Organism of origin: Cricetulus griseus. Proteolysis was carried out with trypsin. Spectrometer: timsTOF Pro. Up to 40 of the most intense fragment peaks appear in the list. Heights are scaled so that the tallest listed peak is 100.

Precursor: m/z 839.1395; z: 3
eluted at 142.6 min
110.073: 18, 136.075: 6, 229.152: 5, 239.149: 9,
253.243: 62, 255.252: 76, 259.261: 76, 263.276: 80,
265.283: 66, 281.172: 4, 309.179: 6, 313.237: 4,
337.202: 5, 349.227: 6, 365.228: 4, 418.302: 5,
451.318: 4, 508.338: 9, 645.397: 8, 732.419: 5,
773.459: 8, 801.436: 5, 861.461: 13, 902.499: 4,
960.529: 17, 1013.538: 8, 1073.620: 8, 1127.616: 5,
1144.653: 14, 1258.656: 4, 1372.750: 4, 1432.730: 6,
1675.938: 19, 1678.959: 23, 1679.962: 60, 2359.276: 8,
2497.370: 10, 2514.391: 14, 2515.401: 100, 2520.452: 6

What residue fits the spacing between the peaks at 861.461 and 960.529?
Peak-to-peak difference 99.068; matches valine (V), residue mass 99.068.

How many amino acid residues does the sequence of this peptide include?
Number of residues: 17.

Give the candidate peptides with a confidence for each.
1) [+304.2071]-IQADEVIAILDQEQHGK[+304.2071] (confidence 99%)

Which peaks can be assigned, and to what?
* 110.073 = Imm-H
* 418.302 = b1
* 451.318 = y1
* 508.338 = y2
* 645.397 = y3
* 732.419 = b4
* 773.459 = y4
* 861.461 = b5
* 902.499 = y5
* 960.529 = b6
* 1013.538 = y6-NH3
* 1073.620 = b7
* 1127.616 = b8-NH3
* 1144.653 = b8
* 1258.656 = y8
* 2515.401 = prec

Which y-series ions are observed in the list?
y1, y2, y3, y4, y5 and y8.

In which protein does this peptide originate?
procollagen-proline 3-dioxygenase (P3h2, A0A8C2MV81), residues 677 to 693.